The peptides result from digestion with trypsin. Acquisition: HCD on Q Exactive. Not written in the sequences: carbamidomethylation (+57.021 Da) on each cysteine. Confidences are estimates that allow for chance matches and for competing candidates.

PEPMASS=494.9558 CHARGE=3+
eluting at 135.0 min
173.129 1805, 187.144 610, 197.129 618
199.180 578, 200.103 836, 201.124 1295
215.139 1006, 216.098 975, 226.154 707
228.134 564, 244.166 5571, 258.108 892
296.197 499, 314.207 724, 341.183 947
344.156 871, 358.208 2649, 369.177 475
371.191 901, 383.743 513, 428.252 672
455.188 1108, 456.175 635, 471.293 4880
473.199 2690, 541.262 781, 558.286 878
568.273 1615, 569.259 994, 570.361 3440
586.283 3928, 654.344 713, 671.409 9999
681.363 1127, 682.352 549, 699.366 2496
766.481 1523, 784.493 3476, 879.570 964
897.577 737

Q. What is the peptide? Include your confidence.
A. SGAQELLLTVLNPK (confidence 99%)

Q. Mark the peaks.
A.
mz,ion
173.129,TV-CO internal
187.144,LT-CO internal
197.129,LT-H2O internal
200.103,AQ internal
201.124,TV internal
215.139,LT internal
216.098,b3
226.154,y2-H2O
228.134,LN internal
244.166,y2
258.108,QE internal
296.197,LTV-H2O internal
314.207,LTV internal
341.183,y3-NH3
344.156,b4
358.208,y3
371.191,QEL internal
383.743,y7-H2O 2+
428.252,TVLN internal
455.188,b5-H2O
456.175,b5-NH3
471.293,y4
473.199,b5
558.286,a6
568.273,b6-H2O
569.259,b6-NH3
570.361,y5
586.283,b6
671.409,y6
681.363,b7-H2O
699.366,b7
766.481,y7-H2O
784.493,y7
879.570,y8-H2O
897.577,y8

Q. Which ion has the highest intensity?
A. m/z 671.409: y6, the last 6 residues (TVLNPK), charge 1+.

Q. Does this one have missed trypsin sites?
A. Missed cleavages: none.

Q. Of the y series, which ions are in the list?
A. y2, y3, y4, y5, y6, y7 and y8.

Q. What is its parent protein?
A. Proline--tRNA ligase (proS, O66690), residues 64 to 77.